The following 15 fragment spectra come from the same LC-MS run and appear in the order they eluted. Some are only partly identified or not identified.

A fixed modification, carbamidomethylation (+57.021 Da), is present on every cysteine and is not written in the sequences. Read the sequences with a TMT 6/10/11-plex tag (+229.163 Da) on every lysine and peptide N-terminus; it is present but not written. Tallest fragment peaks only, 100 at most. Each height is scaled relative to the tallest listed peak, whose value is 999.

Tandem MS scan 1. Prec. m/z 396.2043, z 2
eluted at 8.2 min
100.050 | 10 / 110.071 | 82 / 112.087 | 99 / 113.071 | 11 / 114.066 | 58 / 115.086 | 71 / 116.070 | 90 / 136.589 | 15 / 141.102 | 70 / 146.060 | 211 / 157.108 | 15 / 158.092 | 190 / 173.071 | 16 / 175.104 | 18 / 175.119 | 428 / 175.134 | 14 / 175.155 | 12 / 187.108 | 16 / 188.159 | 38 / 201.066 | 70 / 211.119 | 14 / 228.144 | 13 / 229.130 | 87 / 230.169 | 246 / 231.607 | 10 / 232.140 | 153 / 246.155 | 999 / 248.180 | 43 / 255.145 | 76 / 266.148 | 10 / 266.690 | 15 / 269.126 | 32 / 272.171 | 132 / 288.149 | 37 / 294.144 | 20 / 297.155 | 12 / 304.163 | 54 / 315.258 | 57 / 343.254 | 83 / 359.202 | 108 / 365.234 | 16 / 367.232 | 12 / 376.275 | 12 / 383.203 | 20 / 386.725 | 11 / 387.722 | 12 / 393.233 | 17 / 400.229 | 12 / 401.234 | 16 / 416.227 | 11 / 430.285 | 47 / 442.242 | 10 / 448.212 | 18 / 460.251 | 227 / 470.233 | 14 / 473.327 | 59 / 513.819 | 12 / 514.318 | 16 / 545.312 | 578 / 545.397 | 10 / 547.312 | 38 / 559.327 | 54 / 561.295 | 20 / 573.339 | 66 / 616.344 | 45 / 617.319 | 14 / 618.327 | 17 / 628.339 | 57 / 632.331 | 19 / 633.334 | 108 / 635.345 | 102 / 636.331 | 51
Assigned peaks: no assignments
ID: unassigned
Measured neutral mass: 790.394 Da

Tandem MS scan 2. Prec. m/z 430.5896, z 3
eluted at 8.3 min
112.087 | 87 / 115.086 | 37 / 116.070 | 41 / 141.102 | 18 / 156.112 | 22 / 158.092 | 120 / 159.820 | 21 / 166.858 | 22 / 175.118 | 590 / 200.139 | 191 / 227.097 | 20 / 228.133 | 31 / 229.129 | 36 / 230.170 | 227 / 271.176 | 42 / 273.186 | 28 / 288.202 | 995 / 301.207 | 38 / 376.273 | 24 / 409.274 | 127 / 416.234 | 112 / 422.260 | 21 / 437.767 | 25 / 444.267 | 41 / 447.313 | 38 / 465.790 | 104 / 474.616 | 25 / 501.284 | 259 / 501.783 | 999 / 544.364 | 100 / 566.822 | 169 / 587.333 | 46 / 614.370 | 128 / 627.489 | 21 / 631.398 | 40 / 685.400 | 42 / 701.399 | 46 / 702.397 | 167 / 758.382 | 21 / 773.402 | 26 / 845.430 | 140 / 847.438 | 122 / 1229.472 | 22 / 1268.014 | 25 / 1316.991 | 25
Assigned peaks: 175.118 y(1) +R | 288.202 y(2) +I | 437.767 y(5) 2+ +KND | 301.207 b(1) +A | 416.234 b(2) +D | 444.267 b(4) 2+ +KN | 501.783 b(5) 2+ +D | 158.092 y(1)-NH3 | 271.176 y(2)-NH3 | 587.333 int DKN | 112.087 immonium R-NH3 | 230.170 cleaved tag
ID: ADKNDIR (0.85)
Bonds covered: 5 of 6; Measured neutral mass: 1288.747 Da

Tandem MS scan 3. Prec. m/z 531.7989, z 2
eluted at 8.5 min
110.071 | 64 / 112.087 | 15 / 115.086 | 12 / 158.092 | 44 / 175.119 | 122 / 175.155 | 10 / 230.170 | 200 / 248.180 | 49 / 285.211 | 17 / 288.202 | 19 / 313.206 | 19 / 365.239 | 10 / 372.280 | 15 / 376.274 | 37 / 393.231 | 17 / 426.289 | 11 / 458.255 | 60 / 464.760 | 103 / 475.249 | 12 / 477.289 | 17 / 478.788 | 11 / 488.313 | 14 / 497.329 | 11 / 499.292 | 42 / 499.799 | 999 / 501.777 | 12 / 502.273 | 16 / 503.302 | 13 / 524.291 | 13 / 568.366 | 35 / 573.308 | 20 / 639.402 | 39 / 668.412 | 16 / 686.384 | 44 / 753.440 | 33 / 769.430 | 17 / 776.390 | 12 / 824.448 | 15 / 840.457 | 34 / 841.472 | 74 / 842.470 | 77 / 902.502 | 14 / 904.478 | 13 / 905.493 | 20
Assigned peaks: 175.119 y(1) +R | 502.273 y(5) | 573.308 y(6) +A | 686.384 y(7) +L | 158.092 y(1)-NH3 | 426.289 b(2)-CH4SO | 497.329 b(3)-CH4SO | 568.366 b(4)-CH4SO | 639.402 b(5)-CH4SO | 499.799 p-CH4SO 2+ | 112.087 immonium R-NH3 | 230.170 cleaved tag
ID: M(+15.99)LAAANAR (0.80)
Measured neutral mass: 1061.583 Da

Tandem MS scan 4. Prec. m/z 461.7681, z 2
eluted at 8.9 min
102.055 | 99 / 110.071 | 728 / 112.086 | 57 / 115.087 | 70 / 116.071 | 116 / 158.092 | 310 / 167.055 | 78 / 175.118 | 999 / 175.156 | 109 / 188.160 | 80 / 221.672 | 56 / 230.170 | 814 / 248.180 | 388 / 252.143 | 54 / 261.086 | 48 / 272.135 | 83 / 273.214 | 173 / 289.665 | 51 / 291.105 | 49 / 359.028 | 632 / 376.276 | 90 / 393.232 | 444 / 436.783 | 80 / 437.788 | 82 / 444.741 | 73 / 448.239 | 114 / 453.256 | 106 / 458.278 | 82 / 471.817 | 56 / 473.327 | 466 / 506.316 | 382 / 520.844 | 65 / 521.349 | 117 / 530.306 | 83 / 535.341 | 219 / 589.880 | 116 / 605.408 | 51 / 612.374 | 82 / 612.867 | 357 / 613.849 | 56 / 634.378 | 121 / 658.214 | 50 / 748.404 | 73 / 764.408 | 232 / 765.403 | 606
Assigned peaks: no assignments
ID: none found
Measured neutral mass: 921.522 Da

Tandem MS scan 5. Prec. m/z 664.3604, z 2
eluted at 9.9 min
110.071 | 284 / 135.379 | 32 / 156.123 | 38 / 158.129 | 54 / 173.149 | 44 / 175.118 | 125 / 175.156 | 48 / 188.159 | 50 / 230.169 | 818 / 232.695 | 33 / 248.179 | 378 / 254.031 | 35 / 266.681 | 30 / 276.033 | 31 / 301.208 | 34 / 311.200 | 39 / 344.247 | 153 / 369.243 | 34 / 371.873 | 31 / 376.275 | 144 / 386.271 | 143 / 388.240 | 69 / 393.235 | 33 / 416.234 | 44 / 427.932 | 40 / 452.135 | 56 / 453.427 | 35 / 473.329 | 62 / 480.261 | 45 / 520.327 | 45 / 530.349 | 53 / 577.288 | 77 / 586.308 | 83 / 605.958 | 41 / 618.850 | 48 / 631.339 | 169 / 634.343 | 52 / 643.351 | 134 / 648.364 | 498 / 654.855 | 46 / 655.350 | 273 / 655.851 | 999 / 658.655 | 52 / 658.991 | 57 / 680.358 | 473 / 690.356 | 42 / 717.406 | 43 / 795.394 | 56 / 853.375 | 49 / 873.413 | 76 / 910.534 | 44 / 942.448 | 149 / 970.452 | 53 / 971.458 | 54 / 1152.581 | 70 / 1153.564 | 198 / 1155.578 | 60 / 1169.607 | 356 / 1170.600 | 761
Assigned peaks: 376.275 y(1) +K | 520.327 y(3) +GS | 680.358 y(4) +C | 942.448 y(6) +FD | 386.271 b(1) +R | 648.364 b(3) +FD | 631.339 b(3)-NH3 | 655.350 p-H2O 2+ | 655.851 p-NH3 2+ | 230.169 cleaved tag
ID: RFDCGSK (0.80)
Measured neutral mass: 1326.706 Da

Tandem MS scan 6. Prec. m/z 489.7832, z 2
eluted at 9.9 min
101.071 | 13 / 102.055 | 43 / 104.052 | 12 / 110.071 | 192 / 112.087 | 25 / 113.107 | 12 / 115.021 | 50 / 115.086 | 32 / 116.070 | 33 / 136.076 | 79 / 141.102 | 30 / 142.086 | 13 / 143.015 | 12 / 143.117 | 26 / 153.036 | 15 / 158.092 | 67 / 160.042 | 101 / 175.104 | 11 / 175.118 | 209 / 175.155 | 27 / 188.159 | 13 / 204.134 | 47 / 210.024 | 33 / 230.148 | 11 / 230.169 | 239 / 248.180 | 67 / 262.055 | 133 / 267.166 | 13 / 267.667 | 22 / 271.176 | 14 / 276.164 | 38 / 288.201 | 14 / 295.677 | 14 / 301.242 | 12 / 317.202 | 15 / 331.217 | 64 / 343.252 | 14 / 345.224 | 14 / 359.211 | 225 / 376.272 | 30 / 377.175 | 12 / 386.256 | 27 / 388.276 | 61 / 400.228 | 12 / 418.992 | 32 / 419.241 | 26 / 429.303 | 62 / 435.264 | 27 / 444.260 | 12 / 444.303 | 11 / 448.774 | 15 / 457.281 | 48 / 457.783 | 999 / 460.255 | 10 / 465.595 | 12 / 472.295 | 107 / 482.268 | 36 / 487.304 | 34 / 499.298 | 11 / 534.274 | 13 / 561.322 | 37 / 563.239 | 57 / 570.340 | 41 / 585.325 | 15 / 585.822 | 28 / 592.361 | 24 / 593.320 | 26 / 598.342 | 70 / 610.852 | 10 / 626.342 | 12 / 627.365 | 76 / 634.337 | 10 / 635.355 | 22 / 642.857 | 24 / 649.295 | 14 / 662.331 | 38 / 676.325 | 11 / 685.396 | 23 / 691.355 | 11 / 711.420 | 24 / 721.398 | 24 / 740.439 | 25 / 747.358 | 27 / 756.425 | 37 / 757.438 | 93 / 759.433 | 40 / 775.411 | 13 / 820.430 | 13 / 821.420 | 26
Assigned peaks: 175.118 y(1) +R | 288.201 y(2) +I | 345.224 y(3) +G | 317.202 b(1) +S | 487.304 b(3) +VA | 634.337 b(4) +M(+15.99) | 691.355 b(5) +G | 158.092 y(1)-NH3 | 271.176 y(2)-NH3 | 499.298 y(5)-CH4SO | 570.340 b(4)-CH4SO | 627.365 b(5)-CH4SO | 388.276 a(2) | 457.783 p-CH4SO 2+ | 104.052 immonium M | 112.087 immonium R-NH3 | 230.169 cleaved tag
ID: SVAM(+15.99)GIR (0.65)
Measured neutral mass: 977.552 Da

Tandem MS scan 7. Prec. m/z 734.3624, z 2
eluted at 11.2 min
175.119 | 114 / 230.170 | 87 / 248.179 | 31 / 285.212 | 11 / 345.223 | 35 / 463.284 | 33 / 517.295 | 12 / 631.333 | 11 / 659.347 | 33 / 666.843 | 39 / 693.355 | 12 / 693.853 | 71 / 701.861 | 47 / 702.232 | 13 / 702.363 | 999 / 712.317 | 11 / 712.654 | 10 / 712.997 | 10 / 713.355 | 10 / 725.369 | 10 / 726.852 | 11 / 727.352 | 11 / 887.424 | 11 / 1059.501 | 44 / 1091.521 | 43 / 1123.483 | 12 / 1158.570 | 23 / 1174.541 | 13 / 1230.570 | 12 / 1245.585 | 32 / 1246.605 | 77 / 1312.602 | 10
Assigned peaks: 175.119 y(1) +R | 345.223 y(3) +VA | 659.347 y(7) | 887.424 y(9) +NN | 1091.521 y(11) +GF | 517.295 b(3)-CH4SO | 1059.501 b(9)-CH4SO | 1158.570 b(10)-CH4SO | 702.363 p-CH4SO 2+ | 230.170 cleaved tag
ID: M(+15.99)GFNNGGAEVAR (0.85)
Bonds covered: 5 of 11; Measured neutral mass: 1466.710 Da

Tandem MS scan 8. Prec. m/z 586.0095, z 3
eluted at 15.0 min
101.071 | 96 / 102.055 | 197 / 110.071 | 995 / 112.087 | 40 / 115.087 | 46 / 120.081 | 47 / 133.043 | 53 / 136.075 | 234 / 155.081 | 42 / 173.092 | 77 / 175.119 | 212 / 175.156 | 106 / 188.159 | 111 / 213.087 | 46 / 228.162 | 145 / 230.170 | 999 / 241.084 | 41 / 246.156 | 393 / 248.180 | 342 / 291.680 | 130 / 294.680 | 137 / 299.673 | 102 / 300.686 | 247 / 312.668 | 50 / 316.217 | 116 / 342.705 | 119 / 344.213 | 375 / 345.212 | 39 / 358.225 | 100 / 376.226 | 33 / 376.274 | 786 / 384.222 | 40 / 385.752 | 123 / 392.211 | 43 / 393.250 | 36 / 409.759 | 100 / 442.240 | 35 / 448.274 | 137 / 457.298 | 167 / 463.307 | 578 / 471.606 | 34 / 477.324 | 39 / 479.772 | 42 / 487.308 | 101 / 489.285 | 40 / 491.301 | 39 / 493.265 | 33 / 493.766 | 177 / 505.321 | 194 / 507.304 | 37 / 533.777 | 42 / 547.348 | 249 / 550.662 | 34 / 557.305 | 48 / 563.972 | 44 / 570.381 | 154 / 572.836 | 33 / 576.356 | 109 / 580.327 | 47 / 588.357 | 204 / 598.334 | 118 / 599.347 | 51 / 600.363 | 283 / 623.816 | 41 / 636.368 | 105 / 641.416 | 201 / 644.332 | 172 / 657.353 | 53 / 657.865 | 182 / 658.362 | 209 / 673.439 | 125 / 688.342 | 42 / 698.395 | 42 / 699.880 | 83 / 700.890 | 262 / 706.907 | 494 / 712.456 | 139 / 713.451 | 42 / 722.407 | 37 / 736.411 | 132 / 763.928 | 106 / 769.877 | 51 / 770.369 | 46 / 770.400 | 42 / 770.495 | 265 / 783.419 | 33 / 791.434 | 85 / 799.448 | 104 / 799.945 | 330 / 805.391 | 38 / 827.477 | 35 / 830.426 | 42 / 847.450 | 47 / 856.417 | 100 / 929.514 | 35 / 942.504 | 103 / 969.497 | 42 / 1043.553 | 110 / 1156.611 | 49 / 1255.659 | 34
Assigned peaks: 376.274 y(1) +K | 463.307 y(2) +S | 673.439 y(4) +PL | 770.495 y(5) +P | 385.752 y(5) 2+ | 706.907 y(10) 2+ | 471.606 y(10) 3+ | 344.213 b(1) +N | 830.426 b(5) | 493.766 b(6) 2+ +R | 698.395 y(10)-NH3 2+ | 969.497 b(6)-NH3 | 533.777 b(7)-NH3 2+ | 316.217 a(1) | 102.055 immonium E | 112.087 immonium R-NH3 | 136.075 immonium Y | 230.170 cleaved tag
ID: NPPYERPPLSK (0.85)
Bonds covered: 6 of 10; Measured neutral mass: 1755.007 Da
Another precursor seems to contribute: FAVHTNPDSPVDAR [z=3] - 175.119 y(1) | 246.156 y(2) | 448.274 b(2) | 547.348 b(3) | 557.305 y(5) | 644.332 y(6) | 856.417 y(8)

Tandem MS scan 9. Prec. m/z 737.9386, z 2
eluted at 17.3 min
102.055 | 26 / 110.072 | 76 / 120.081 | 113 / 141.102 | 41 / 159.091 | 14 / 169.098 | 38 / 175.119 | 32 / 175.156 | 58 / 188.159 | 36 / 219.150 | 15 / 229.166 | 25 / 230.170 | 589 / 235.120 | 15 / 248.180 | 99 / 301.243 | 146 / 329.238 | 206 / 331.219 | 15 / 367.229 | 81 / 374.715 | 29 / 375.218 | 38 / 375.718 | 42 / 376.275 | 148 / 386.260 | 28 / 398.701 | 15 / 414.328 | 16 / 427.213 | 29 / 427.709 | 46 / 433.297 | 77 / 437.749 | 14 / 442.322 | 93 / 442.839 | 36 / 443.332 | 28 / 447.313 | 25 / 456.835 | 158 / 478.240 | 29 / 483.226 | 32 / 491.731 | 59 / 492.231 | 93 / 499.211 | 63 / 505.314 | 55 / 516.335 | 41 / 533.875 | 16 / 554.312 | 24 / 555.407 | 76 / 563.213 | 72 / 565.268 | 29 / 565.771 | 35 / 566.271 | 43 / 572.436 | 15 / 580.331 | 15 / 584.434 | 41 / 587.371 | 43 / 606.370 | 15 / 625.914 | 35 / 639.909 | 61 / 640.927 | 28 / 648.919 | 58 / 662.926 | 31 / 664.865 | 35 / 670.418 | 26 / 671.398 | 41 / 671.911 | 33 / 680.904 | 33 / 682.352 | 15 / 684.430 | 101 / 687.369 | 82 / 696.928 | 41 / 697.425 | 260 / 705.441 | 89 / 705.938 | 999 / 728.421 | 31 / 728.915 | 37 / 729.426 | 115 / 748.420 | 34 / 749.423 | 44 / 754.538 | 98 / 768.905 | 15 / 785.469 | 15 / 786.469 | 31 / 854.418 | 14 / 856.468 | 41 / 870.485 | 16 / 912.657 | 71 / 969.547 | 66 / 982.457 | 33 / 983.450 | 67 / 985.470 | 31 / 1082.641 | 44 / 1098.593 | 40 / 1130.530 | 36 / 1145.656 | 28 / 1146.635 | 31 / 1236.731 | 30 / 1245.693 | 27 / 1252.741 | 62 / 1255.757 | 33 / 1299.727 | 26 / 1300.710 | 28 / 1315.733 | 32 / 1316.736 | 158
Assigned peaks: 563.213 y(5) | 1146.635 y(8) +ILK | 329.238 b(1) +V | 442.322 b(2) +I | 555.407 b(3) +L | 912.657 b(4) +K | 456.835 b(4) 2+ | 533.875 b(6) 2+ +PG | 671.911 b(8) 2+ +M(+15.99)E | 499.211 y(5)-CH4SO | 856.468 y(6)-CH4SO | 1082.641 y(8)-CH4SO | 301.243 a(1) | 414.328 a(2) | 705.938 p-CH4SO 2+ | 729.426 p-NH3 2+ | 102.055 immonium E | 230.170 cleaved tag
ID: VILKPGM(+15.99)EN (0.55)
Measured neutral mass: 1473.863 Da

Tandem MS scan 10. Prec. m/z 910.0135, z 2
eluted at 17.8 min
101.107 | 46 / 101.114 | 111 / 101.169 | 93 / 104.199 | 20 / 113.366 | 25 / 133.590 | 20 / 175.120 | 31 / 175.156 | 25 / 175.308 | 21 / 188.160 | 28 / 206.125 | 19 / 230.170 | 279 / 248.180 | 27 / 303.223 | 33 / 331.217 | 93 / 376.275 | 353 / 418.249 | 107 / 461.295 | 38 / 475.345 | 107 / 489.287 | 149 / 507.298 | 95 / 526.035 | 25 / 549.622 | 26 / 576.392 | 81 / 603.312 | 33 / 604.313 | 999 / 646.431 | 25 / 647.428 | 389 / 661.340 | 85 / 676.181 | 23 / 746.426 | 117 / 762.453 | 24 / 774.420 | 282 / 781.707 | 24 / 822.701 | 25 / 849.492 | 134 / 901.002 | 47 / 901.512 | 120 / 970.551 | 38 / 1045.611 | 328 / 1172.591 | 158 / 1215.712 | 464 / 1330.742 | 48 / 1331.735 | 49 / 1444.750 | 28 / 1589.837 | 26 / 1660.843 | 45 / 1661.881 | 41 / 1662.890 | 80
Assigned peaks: no assignments
ID: no confident match
Measured neutral mass: 1818.012 Da

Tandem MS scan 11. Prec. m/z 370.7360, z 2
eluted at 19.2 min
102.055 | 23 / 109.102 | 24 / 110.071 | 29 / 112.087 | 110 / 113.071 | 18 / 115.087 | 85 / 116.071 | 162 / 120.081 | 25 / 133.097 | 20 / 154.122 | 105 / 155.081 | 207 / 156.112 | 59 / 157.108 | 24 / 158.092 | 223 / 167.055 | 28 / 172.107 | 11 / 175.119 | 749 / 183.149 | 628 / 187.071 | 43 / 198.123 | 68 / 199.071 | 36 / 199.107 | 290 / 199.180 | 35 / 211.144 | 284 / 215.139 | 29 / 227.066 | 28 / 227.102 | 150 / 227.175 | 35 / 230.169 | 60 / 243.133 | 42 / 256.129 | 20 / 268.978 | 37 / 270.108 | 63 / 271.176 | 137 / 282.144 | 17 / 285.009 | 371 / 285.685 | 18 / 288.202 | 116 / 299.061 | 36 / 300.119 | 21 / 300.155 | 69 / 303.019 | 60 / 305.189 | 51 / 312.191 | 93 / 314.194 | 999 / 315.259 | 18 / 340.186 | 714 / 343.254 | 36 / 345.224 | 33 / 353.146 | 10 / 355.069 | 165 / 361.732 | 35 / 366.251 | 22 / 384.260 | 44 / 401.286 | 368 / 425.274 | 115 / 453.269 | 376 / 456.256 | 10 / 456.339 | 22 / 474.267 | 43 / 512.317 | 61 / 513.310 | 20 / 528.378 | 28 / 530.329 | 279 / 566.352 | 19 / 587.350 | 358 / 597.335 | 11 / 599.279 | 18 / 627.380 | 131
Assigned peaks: no assignments
ID: unknown
Measured neutral mass: 739.457 Da

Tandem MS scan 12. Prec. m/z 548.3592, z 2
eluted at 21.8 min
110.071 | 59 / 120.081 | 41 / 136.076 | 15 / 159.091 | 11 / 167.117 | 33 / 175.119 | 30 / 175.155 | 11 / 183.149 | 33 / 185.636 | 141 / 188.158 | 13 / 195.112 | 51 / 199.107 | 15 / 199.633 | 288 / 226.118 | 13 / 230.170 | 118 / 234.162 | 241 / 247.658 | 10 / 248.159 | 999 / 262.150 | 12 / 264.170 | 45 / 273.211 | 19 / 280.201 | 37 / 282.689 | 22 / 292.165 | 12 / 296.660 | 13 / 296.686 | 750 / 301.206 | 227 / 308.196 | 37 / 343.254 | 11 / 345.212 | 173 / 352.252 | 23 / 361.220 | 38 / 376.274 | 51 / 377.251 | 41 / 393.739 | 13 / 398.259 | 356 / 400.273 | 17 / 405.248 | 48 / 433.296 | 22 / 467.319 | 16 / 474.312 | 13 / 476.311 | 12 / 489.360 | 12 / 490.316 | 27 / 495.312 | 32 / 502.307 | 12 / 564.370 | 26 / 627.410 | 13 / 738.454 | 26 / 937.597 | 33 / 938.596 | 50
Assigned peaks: no assignments
ID: no peptide assigned
Measured neutral mass: 1094.704 Da

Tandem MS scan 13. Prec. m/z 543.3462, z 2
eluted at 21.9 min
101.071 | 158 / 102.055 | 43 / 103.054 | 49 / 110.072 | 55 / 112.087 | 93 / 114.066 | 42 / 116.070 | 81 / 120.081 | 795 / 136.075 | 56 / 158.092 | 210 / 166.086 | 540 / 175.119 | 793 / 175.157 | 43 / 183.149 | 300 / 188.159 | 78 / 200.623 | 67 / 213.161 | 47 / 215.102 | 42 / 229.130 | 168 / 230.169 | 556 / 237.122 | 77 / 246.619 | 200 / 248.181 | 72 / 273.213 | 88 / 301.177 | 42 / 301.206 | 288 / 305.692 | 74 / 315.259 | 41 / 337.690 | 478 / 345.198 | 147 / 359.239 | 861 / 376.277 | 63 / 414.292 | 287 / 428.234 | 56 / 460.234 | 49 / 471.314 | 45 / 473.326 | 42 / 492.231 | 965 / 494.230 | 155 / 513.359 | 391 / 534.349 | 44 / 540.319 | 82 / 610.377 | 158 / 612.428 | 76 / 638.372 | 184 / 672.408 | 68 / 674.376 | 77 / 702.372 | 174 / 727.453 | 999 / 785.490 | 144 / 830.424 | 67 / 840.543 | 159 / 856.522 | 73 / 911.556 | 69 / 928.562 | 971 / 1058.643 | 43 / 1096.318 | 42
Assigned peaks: 175.119 y(1) +R | 359.239 y(3) +LA | 672.408 y(6) +VVD | 785.490 y(7) +L | 301.206 b(1) +A | 414.292 b(2) +L | 513.359 b(3) +V | 612.428 b(4) +V | 727.453 b(5) +D | 840.543 b(6) +L | 158.092 y(1)-NH3 | 229.130 y(2)-NH3 | 273.213 a(1) | 534.349 p-H2O 2+ | 112.087 immonium R-NH3 | 230.169 cleaved tag
ID: ALVVDLAR (0.95)
Bonds covered: 7 of 7; Measured neutral mass: 1084.678 Da

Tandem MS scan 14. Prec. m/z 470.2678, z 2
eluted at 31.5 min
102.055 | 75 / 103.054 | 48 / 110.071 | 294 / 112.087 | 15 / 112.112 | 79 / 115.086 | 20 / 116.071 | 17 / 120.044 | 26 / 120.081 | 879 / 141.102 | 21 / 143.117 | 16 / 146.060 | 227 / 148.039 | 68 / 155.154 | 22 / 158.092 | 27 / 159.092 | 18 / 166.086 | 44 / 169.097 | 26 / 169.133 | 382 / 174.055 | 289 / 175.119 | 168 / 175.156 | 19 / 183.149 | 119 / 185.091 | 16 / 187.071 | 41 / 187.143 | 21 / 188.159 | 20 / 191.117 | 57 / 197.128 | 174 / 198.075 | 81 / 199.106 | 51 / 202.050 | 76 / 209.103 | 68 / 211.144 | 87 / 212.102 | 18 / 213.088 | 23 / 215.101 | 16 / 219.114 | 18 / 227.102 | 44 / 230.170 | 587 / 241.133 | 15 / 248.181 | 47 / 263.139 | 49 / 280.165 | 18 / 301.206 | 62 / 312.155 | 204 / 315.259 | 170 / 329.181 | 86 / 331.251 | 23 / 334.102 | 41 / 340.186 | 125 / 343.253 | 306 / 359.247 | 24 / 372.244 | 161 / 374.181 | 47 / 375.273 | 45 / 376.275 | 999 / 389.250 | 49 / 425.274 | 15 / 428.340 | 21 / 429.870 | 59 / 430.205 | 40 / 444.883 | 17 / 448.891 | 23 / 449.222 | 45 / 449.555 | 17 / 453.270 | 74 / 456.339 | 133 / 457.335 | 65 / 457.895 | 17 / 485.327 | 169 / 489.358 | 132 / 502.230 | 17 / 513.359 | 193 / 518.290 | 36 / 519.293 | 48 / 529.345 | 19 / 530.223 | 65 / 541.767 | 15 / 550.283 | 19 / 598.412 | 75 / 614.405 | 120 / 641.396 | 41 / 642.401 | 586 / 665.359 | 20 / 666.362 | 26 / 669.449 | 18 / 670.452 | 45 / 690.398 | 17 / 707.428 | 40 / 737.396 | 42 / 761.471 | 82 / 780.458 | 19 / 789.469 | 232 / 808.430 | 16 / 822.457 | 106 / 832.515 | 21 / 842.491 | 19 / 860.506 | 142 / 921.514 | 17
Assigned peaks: no assignments
ID: no peptide assigned
Measured neutral mass: 938.521 Da

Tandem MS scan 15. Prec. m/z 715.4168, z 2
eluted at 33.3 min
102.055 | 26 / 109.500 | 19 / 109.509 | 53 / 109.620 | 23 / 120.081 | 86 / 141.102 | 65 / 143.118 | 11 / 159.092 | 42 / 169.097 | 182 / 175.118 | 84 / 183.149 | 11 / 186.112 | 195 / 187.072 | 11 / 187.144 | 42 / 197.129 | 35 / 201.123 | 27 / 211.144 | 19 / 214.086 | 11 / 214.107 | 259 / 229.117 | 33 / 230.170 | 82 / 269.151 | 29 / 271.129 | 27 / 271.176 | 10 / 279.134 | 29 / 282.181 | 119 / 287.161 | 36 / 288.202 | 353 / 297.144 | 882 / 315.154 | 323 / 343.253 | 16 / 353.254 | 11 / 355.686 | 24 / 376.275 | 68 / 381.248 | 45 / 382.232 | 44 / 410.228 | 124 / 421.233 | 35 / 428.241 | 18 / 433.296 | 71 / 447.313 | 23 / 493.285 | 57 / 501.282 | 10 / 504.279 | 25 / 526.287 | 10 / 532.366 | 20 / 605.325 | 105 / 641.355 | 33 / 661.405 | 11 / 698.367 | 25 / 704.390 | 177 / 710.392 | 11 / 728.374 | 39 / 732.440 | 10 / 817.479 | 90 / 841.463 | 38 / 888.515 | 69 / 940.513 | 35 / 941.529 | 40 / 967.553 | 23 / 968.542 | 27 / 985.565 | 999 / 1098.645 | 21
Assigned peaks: no assignments
ID: unassigned
Measured neutral mass: 1428.819 Da

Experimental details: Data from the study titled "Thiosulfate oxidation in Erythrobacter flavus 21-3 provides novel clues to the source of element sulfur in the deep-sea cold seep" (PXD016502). Species of origin: Qipengyuania flava. Sample conditions: strain: 21-3; genome: CP032228; material: cells; genotype: wild type; medium: 2216E marine broth in artificial seawater. The digesting enzyme was trypsin. Data were collected with HCD fragmentation on Q Exactive Plus.